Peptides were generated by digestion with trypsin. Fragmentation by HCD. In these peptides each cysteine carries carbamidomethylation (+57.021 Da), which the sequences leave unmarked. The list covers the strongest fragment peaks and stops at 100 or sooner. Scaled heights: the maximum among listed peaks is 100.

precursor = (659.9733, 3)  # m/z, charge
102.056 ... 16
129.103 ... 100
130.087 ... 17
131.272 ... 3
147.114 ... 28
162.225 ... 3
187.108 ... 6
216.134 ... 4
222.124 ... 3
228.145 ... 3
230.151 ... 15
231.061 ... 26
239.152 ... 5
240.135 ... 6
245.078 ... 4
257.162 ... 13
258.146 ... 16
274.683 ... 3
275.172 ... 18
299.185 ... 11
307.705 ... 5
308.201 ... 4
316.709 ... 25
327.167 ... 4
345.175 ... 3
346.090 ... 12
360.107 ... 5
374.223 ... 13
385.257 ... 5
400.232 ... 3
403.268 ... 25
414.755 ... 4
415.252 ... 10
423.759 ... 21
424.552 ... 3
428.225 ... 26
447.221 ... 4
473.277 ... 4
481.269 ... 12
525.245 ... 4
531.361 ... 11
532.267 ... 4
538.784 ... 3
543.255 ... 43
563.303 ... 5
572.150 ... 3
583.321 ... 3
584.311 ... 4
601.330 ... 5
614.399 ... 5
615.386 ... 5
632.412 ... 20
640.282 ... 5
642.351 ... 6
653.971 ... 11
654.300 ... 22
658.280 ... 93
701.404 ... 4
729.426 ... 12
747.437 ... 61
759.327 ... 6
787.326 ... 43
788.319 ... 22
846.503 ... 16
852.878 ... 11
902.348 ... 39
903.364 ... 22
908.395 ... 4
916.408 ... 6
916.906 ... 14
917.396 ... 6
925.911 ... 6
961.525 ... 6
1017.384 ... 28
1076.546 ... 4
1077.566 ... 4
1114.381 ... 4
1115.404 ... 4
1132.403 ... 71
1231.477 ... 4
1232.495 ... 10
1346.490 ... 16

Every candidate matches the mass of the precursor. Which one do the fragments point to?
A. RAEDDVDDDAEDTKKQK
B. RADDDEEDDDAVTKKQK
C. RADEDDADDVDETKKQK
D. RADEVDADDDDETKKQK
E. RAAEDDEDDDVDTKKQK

E, peptide RAAEDDEDDDVDTKKQK.

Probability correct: 99%
Fragment assignments: 102.06 -> imm. E | 129.10 -> y1-H2O | 130.09 -> y1-NH3 | 147.11 -> y1 | 228.15 -> b2 | 230.15 -> int TK | 231.06 -> int DD | 245.08 -> int ED | 257.16 -> y2-H2O | 258.15 -> y2-NH3 | 275.17 -> y2 | 299.19 -> b3 | 307.71 -> y5-H2O++ | 316.71 -> y5++ | 346.09 -> int DDD | 360.11 -> int EDD | 374.22 -> y6++ | 385.26 -> y3-H2O | 400.23 -> a4 | 403.27 -> y3 | 414.76 -> y7-H2O++ | 423.76 -> y7++ | 428.23 -> b4 | 481.27 -> y8++ | 525.25 -> b5-H2O | 531.36 -> y4 | 538.78 -> y9++ | 543.26 -> b5 | 614.40 -> y5-H2O | 615.39 -> y5-NH3 | 632.41 -> y5 | 653.97 -> parent-H2O+++ | 654.30 -> parent-NH3+++ | 658.28 -> b6 | 729.43 -> y6-H2O | 747.44 -> y6 | 759.33 -> a7 | 787.33 -> b7 | 788.32 -> b14++ | 846.50 -> y7 | 902.35 -> b8 | 916.41 -> b16++ | 961.53 -> y8 | 1017.38 -> b9 | 1076.55 -> y9 | 1114.38 -> b10-H2O | 1132.40 -> b10 | 1231.48 -> b11 | 1346.49 -> b12